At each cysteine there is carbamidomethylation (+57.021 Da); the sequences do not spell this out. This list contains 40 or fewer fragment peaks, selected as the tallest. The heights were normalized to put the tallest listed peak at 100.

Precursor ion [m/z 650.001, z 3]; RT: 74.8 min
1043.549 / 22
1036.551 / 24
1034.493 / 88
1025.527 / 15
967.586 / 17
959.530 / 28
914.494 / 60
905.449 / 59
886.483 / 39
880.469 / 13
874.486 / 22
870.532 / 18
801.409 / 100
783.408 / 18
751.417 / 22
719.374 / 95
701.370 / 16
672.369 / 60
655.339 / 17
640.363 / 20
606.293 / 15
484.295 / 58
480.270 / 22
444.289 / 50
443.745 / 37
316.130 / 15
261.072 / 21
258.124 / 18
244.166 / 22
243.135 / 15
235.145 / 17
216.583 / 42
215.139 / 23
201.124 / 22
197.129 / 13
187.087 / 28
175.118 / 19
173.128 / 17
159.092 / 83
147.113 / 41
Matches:
- KGFSEGLWEIENNPTVK (almost certain, 99%)
Share of listed intensity explained: 59%
Bonds covered: 7 of 16
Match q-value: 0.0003
Observed mass: 1946.981 Da
Residues the ladder does not order: K1-G6, N12-V16
Explained peaks:
mz,ion
801.409,y7
719.374,b7
1034.493,b9
159.092,W immonium
672.369,y6
914.494,y8
905.449,b8
147.113,y1
215.139,int. EI-CO
201.124,int. TV
1043.549,y9
783.408,y7-H2O
655.339,y6-NH3
173.128,int. TV-CO
701.370,b7-H2O
606.293,b6
243.135,int. EI
316.130,int. WE
1025.527,y9-H2O

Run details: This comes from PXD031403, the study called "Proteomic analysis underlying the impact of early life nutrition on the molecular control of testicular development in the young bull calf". The sample under study is from Bos taurus. Recorded for this sample: material: testes parenchyma. Proteins were cut into peptides with trypsin. Mass spectrometer Q Exactive, fragmentation HCD.